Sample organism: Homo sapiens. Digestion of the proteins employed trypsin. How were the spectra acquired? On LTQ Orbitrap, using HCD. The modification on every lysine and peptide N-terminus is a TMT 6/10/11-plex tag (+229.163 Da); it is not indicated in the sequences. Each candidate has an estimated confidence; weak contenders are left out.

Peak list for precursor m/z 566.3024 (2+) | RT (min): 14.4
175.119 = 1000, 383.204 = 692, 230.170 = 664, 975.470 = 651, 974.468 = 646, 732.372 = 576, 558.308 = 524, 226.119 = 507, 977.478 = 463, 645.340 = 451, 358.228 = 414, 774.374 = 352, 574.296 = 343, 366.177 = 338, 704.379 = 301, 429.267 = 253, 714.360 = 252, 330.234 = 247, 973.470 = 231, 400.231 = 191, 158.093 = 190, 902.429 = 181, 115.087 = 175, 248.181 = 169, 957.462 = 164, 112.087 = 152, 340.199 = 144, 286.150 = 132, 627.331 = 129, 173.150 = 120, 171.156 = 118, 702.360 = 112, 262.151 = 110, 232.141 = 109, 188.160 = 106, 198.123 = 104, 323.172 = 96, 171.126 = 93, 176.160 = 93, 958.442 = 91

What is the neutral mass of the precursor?
Taking the proton mass 1.00728 off the m/z and then multiplying by 2 gives 1130.590 Da.

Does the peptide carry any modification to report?
Nope.

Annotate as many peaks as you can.
175.119,y1+ +R
400.231,y3+ +PQ
574.296,y5+ +SS
774.374,y7+ +AE
358.228,b1+ +Q
429.267,b2+ +A
558.308,b3+ +E
645.340,b4+ +S
732.372,b5+ +S
158.093,y1-NH3+
286.150,y2-NH3+
383.204,y3-NH3+
627.331,b4-H2O+
714.360,b5-H2O+
330.234,a1+
704.379,a5+
198.123,internal-PQ-CO
226.119,internal-PQ
112.087,imm R-NH3
230.170,intact tag

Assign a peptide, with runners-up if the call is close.
QAESSPQR
Match confidence: almost certain

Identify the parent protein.
Alpha-mannosidase 2C1 (MAN2C1, Q9NTJ4), residues 962 to 969.